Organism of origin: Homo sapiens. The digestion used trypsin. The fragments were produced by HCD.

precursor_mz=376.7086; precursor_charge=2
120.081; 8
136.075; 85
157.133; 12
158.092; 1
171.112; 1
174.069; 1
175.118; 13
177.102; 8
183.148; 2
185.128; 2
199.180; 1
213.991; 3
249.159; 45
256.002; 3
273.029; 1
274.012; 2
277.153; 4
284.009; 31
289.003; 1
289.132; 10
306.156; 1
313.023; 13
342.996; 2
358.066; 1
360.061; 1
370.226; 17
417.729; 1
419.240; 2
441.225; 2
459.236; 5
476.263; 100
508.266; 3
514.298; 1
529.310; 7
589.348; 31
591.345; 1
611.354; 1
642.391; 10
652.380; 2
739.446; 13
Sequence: YLGLMR (confidence 99%)
PTMs: none; Formula: C34H57N9O8S; Mass error: -3.2 ppm; Bond coverage: 5 of 5; Protein: F-box/LRR-repeat protein 17 (FBXL17, Q9UF56); Location: 647-652; Taxon: Homo sapiens; Precursor neutral mass: 751.403 Da; Order not shown by the fragments: none
Assignments: 136.075 imm(Y); 158.092 y1-NH3; 171.112 internal LG; 175.118 y1; 249.159 a2; 277.153 b2; 289.132 y2-NH3; 306.156 y2; 419.240 y3; 459.236 y4-NH3; 476.263 y4; 589.348 y5